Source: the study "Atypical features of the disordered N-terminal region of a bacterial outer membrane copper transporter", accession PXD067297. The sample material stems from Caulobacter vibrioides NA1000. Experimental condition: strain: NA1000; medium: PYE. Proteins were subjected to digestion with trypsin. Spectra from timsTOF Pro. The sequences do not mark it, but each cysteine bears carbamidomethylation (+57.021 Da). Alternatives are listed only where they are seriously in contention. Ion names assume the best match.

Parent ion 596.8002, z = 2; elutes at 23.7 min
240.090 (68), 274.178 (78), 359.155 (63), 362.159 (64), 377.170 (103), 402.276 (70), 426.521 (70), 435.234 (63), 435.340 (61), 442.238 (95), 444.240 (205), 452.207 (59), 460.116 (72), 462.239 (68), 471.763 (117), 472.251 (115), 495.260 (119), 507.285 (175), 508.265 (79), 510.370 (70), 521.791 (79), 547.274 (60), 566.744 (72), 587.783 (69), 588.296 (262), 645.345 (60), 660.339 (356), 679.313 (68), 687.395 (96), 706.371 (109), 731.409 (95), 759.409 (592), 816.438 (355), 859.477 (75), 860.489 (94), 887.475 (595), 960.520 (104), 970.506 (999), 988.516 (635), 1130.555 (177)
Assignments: y4-H2O+ (359.16), y4+ (377.17), b9-H2O++ (435.23), b9++ (444.24), b4+ (462.24), p-NH3++ (588.30), b6+ (660.34), b7+ (759.41), b8+ (816.44), a9+ (859.48), b9+ (887.48), a10+ (960.52), b10-H2O+ (970.51), b10+ (988.52)
Assignment: TGFRPTVGATAD
Match probability: 0.99
Competing matches: none
PTMs: none
Elemental formula: C51H81N15O18
Theoretical neutral mass: 1191.5884 Da
Share of listed intensity explained: 66%
Protein: Type I secretion outer membrane protein rsaFb (rsaFb, A0A0H3C7S5)
Taxon: Caulobacter vibrioides
Peptide ends: one end was not made by the enzyme